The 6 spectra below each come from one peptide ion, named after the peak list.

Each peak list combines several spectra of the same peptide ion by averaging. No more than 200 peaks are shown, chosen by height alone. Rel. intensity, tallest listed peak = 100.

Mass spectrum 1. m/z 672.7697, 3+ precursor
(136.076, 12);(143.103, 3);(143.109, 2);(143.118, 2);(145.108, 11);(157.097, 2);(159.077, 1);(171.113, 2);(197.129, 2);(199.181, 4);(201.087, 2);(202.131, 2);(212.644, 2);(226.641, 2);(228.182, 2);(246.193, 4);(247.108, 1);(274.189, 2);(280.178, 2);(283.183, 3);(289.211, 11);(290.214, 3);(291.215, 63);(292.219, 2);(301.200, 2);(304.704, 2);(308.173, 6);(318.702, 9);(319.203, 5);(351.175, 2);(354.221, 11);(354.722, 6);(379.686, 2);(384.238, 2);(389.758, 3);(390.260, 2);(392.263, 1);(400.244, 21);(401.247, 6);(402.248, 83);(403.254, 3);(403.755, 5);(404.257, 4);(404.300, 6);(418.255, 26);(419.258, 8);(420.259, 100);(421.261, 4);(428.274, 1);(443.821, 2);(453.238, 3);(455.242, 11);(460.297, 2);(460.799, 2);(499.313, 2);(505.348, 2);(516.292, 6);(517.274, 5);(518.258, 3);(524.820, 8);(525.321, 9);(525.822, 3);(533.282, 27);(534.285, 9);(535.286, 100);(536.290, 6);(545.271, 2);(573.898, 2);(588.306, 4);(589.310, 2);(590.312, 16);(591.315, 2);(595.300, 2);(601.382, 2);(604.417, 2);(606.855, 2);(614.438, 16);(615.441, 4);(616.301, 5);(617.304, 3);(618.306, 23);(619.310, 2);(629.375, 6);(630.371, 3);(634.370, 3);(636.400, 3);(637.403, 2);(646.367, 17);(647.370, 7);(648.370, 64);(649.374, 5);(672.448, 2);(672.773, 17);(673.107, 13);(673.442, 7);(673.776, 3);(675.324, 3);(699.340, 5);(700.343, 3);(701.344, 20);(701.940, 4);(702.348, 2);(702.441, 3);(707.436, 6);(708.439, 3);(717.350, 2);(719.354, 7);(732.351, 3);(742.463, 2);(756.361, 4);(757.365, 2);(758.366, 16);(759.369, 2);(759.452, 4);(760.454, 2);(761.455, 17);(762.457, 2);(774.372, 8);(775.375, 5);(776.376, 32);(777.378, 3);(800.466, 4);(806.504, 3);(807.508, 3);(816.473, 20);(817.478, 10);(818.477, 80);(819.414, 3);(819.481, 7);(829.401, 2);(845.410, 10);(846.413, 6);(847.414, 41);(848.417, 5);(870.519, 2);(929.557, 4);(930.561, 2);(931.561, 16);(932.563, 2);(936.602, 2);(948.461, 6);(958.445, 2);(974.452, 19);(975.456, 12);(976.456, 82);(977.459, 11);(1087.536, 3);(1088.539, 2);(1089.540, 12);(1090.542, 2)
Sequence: [iTRAQ4plex]-GISNLLQFLK[iTRAQ4plex]PIIK[iTRAQ4plex]
Certainty: firm
Not ruled out: none in contention
Annotation: cleaved tag = 145.108 | b1 = 202.131 | y1-NH3 = 274.189 | y1 = 291.215 | y1 isotope = 292.219 | b3-H2O = 384.238 | b3 = 402.248 | b3 isotope = 403.254 | y2 = 404.300 | y5^2+ = 443.821 | b4 = 516.292 | y7^2+ = 573.898 | a5 = 601.382 | y4 = 614.438 | y4 isotope = 615.441 | b5 = 629.375 | b5 isotope = 630.371 | precursor^3+ = 672.773 | precursor^3+ isotope = 673.107 | precursor^3+ 2nd isotope = 673.442 | precursor^3+ 3rd isotope = 673.776 | b10^2+ = 701.940 | b10^2+ isotope = 702.441 | b6 = 742.463 | b7 = 870.519

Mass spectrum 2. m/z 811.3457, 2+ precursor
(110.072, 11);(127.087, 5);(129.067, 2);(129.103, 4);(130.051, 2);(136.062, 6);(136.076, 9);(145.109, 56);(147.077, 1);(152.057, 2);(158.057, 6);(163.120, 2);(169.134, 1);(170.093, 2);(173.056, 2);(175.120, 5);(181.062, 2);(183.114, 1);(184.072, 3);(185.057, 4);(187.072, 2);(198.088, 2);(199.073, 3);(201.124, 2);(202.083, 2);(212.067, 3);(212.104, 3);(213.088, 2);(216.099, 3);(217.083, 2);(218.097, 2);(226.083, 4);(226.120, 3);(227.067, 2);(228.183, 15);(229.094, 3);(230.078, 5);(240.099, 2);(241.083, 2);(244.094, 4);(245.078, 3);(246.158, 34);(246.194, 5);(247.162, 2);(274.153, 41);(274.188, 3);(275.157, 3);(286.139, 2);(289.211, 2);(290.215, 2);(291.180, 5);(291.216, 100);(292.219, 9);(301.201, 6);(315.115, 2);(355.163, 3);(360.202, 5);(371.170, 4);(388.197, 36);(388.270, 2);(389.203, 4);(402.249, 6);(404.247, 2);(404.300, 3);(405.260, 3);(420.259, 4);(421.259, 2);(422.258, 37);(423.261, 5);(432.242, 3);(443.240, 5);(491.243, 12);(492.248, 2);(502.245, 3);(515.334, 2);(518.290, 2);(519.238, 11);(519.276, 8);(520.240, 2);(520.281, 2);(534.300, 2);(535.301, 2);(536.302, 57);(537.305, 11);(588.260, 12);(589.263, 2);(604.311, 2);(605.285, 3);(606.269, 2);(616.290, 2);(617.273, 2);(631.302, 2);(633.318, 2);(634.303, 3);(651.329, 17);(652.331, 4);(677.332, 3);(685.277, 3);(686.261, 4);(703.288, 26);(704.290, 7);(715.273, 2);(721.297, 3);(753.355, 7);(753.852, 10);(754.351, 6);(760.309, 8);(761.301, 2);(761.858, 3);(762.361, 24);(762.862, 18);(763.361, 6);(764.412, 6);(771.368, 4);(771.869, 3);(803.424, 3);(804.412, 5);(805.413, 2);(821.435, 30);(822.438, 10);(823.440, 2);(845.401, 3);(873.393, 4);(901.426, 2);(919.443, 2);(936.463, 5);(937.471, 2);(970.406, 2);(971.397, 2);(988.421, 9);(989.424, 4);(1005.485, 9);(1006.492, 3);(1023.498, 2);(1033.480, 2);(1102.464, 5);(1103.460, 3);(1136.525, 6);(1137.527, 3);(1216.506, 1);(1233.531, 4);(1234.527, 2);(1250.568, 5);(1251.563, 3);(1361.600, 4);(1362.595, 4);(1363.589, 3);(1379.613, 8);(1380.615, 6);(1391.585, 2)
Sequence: [iTRAQ4plex]-ENMS[Phospho]DGLDNMK[iTRAQ4plex]
Certainty: firm
Not ruled out: none in contention
Annotation: cleaved tag = 145.109 | int. DG = 173.056 | int. DN-CO = 202.083 | int. DN = 230.078 | a1 = 246.158 | a1 isotope = 247.162 | b1 = 274.153 | y1-NH3 = 274.188 | b1 isotope = 275.157 | int. DGL = 286.139 | y1 = 291.216 | y1 isotope = 292.219 | a2 = 360.202 | b2-NH3 = 371.170 | b2 = 388.197 | b2 isotope = 389.203 | y2-H2O = 404.247 | y2 = 422.258 | y2 isotope = 423.261 | a3 = 491.243 | a3 isotope = 492.248 | y3-H2O = 518.290 | b3 = 519.238 | y3-NH3 = 519.276 | b3 isotope = 520.240 | y3-NH3 isotope = 520.281 | y3 = 536.302 | y3 isotope = 537.305 | b4-H3PO4 = 588.260 | b4-H3PO4 isotope = 589.263 | y4-H2O = 633.318 | y4-NH3 = 634.303 | y4 = 651.329 | y4 isotope = 652.331 | b5-H3PO4 = 703.288 | b5-H3PO4 isotope = 704.290 | b6-H3PO4 = 760.309 | b6-H3PO4 isotope = 761.301 | precursor-H3PO4^2+ = 762.361 | precursor-H3PO4^2+ isotope = 762.862 | precursor-H3PO4^2+ 2nd isotope = 763.361 | y5 = 764.412 | y6-H2O = 803.424 | y6-NH3 = 804.412 | y6-NH3 isotope = 805.413 | y6 = 821.435 | y6 isotope = 822.438 | y6 2nd isotope = 823.440 | b7-H3PO4 = 873.393 | y7-NH3 = 919.443 | y7 = 936.463 | y7 isotope = 937.471 | b8-H3PO4 = 988.421 | b8-H3PO4 isotope = 989.424 | y8-H3PO4 = 1005.485 | y8-H3PO4 isotope = 1006.492 | b9-H3PO4 = 1102.464 | b9-H3PO4 isotope = 1103.460 | y9-H3PO4 = 1136.525 | y9-H3PO4 isotope = 1137.527 | y10-H3PO4 = 1250.568 | y10-H3PO4 isotope = 1251.563

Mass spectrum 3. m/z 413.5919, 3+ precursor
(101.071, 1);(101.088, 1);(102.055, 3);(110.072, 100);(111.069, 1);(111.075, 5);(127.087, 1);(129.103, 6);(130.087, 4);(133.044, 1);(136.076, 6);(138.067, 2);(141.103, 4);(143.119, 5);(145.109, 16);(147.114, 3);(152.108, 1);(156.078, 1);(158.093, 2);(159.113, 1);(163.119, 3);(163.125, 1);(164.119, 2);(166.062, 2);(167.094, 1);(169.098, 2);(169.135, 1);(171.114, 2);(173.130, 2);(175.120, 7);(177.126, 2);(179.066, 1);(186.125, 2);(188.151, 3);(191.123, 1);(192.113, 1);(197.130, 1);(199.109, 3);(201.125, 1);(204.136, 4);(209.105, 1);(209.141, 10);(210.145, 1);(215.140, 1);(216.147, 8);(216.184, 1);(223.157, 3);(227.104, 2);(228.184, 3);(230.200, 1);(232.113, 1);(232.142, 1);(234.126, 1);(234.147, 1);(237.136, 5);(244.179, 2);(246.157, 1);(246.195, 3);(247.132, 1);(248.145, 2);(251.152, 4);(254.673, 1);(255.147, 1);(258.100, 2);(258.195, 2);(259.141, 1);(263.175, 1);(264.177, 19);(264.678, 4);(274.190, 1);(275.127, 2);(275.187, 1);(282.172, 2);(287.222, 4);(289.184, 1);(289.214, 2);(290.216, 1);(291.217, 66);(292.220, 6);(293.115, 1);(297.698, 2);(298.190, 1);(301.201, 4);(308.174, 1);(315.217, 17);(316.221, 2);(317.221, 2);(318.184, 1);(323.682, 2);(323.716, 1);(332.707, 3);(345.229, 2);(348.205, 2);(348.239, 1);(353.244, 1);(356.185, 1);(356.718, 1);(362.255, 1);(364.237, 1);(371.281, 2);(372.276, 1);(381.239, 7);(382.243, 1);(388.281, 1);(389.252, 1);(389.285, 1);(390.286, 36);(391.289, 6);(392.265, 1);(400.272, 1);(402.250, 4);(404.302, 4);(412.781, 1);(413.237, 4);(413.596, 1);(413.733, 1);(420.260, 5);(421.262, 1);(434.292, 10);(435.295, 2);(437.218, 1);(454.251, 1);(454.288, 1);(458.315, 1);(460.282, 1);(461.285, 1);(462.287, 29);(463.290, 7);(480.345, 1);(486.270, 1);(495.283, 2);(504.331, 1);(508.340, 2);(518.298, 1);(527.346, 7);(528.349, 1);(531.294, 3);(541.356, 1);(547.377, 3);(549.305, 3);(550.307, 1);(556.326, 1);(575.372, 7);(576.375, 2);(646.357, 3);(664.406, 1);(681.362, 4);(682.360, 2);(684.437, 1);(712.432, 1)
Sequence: [iTRAQ4plex]-AVFLHHVK[iTRAQ4plex]
Certainty: firm
Not ruled out: none in contention
Annotation: imm H = 110.072 | imm H isotope = 111.075 | cleaved tag = 145.109 | a1 = 188.151 | int. HV-CO = 209.141 | int. HV-CO isotope = 210.145 | b1 = 216.147 | int. LH-CO = 223.157 | int. HV = 237.136 | int. HH-CO = 247.132 | int. LH = 251.152 | y3^2+ = 264.177 | y3^2+ isotope = 264.678 | y1-NH3 = 274.190 | int. HH = 275.127 | a2 = 287.222 | y1 = 291.217 | y1 isotope = 292.220 | b2 = 315.217 | b2 isotope = 316.221 | y4^2+ = 332.707 | b5^2+ = 356.718 | y2-H2O = 372.276 | y5^2+ = 389.252 | y2 = 390.286 | y2 isotope = 391.289 | precursor^3+ = 413.596 | a3 = 434.292 | a3 isotope = 435.295 | b3 = 462.287 | b3 isotope = 463.290 | y3 = 527.346 | y3 isotope = 528.349 | a4 = 547.377 | b4 = 575.372 | b4 isotope = 576.375 | y4 = 664.406 | a5 = 684.437 | b5 = 712.432

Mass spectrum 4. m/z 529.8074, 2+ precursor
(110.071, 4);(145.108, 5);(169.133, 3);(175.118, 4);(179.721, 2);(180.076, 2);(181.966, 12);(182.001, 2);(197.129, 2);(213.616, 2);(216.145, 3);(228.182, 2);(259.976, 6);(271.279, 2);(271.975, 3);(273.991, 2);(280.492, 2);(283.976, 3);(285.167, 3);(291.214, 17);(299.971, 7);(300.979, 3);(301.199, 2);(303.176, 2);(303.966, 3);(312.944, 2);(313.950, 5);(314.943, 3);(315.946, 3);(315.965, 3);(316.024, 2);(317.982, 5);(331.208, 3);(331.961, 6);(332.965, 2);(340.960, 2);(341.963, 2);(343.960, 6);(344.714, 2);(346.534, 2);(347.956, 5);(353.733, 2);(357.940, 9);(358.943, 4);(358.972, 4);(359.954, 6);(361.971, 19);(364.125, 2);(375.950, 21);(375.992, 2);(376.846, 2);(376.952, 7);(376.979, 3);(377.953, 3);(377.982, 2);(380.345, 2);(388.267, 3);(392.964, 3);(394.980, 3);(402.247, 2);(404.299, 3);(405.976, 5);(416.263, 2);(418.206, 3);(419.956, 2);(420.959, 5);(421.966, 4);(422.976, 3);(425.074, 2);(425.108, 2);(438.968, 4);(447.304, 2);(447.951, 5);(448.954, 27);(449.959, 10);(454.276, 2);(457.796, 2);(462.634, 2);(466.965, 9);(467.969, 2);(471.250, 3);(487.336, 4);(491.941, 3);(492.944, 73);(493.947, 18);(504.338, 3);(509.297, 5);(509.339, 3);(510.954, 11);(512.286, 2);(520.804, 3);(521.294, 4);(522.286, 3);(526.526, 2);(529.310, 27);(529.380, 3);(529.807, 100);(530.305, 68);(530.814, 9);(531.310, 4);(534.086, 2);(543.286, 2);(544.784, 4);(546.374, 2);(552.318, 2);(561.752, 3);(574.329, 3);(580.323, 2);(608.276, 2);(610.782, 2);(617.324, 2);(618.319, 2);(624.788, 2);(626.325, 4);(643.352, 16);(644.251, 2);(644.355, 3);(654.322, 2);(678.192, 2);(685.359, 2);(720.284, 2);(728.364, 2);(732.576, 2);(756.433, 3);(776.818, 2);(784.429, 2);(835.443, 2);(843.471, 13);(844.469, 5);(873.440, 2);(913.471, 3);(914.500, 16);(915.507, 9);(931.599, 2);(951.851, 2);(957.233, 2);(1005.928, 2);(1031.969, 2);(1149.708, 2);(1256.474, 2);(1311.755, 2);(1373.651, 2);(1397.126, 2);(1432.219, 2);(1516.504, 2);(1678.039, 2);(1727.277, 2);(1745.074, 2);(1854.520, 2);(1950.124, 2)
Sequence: [iTRAQ4plex]-ASINPVTGR
Certainty: good
Not ruled out: none in contention
Annotation: cleaved tag = 145.108 | y1 = 175.118 | b1 = 216.145 | b2-H2O = 285.167 | b2 = 303.176 | a3 = 388.267 | b3 = 416.263 | b4-H2O = 512.286 | precursor-H2O^2+ = 520.804 | precursor-NH3^2+ = 521.294 | precursor^2+ = 529.807 | precursor^2+ isotope = 530.305 | precursor^2+ 2nd isotope = 530.814 | precursor^2+ 3rd isotope = 531.310 | y6-NH3 = 626.325 | y6 = 643.352 | y6 isotope = 644.355 | y7 = 756.433 | y8 = 843.471 | y8 isotope = 844.469

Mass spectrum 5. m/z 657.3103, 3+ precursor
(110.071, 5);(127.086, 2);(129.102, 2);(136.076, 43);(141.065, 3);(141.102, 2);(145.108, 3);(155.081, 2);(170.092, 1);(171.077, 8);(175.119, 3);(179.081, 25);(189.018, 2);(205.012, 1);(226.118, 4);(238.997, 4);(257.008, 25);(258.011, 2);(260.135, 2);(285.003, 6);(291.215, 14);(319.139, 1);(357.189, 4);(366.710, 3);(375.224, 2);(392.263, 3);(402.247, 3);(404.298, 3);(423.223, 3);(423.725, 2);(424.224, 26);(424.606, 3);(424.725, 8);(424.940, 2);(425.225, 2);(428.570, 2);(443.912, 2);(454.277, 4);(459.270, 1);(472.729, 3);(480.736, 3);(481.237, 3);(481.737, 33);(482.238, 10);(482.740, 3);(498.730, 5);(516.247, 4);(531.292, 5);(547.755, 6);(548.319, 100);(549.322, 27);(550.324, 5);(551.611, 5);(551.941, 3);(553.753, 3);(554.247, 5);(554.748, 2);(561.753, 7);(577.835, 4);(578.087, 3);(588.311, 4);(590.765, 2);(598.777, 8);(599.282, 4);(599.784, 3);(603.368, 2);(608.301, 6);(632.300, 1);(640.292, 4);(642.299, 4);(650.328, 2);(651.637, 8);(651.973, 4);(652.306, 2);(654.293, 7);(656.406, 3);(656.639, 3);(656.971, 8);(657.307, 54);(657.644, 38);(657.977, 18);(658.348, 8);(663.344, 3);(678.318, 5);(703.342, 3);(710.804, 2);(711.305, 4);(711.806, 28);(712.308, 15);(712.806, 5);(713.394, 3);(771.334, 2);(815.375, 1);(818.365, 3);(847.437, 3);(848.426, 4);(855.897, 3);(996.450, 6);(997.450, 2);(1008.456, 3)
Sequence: [iTRAQ4plex]-DAK[iTRAQ4plex]EDDC[Carbamidomethyl]GQDPYIR
Certainty: firm
Not ruled out: none in contention
Annotation: imm Y = 136.076 | cleaved tag = 145.108 | y1 = 175.119 | b1 = 260.135 | b4^2+ = 366.710 | int. K[iTRAQ4plex]E = 402.247 | b5^2+ = 424.224 | b5^2+ isotope = 424.725 | b5^2+ 2nd isotope = 425.225 | b6-H2O^2+ = 472.729 | b6^2+ = 481.737 | b6^2+ isotope = 482.238 | b6^2+ 2nd isotope = 482.740 | y4-NH3 = 531.292 | y4 = 548.319 | y4 isotope = 549.322 | y4 2nd isotope = 550.324 | b7^2+ = 561.753 | int. AK[iTRAQ4plex]ED = 588.311 | b3 = 603.368 | int. K[iTRAQ4plex]EDD = 632.300 | precursor-NH3^3+ = 651.637 | precursor-NH3^3+ isotope = 651.973 | precursor-NH3^3+ 2nd isotope = 652.306 | b9^2+ = 654.293 | precursor^3+ = 657.307 | precursor^3+ isotope = 657.644 | precursor^3+ 2nd isotope = 657.977 | y5 = 663.344 | b10^2+ = 711.806 | b10^2+ isotope = 712.308 | b10^2+ 2nd isotope = 712.806 | b5 = 847.437 | y7 = 848.426 | y13^2+ = 855.897 | y8 = 1008.456

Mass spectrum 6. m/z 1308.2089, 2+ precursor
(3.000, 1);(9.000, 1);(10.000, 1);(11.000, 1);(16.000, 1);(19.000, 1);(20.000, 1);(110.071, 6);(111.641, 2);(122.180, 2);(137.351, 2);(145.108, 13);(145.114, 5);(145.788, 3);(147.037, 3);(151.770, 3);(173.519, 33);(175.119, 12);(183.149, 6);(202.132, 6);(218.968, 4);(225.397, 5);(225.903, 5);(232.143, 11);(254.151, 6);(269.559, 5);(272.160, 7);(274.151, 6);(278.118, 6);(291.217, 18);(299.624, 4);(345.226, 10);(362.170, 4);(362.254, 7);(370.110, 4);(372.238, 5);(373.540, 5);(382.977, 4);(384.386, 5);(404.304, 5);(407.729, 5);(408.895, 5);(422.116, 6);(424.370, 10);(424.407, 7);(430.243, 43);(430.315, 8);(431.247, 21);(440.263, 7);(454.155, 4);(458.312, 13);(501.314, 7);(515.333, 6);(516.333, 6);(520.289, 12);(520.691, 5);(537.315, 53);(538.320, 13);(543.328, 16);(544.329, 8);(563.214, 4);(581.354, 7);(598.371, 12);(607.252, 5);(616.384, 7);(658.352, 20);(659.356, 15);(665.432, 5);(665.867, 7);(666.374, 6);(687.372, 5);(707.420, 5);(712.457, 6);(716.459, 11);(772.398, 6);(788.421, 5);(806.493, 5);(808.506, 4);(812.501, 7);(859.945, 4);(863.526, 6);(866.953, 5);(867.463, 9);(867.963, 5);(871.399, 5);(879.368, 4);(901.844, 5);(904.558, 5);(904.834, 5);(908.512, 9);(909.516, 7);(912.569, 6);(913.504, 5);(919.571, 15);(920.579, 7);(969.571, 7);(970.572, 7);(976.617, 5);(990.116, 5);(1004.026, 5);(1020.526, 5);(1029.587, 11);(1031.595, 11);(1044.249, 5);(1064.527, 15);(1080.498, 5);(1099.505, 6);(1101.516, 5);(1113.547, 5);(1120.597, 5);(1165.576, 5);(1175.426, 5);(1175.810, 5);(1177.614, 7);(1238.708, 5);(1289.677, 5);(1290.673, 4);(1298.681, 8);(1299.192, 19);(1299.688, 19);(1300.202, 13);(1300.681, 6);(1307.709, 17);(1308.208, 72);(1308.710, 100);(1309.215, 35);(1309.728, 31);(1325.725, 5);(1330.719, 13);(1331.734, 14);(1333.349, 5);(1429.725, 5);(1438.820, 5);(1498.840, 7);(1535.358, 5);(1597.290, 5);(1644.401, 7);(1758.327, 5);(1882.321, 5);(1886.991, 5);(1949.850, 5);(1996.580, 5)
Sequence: [iTRAQ4plex]-EMASDNK[iTRAQ4plex]LLGSFDLVGIPPAPR
Certainty: firm
Not ruled out: none in contention
Annotation: cleaved tag = 145.108 | y1 = 175.119 | b1 = 274.151 | y4 = 440.263 | y5-NH3 = 520.289 | y5 = 537.315 | y5 isotope = 538.320 | y7 = 707.420 | y8 = 806.493 | y9 = 919.571 | y9 isotope = 920.579 | y17^2+ = 969.571 | b7 = 1064.527 | b8 = 1177.614 | precursor-H2O^2+ = 1299.192 | precursor-H2O^2+ isotope = 1299.688 | precursor-H2O^2+ 2nd isotope = 1300.202 | precursor^2+ = 1308.208 | precursor^2+ isotope = 1308.710 | precursor^2+ 2nd isotope = 1309.215 | precursor^2+ 3rd isotope = 1309.728 | y13 = 1325.725 | y14 = 1438.820

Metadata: This one is from Plasmodium falciparum. The experiment used HCD for fragmentation.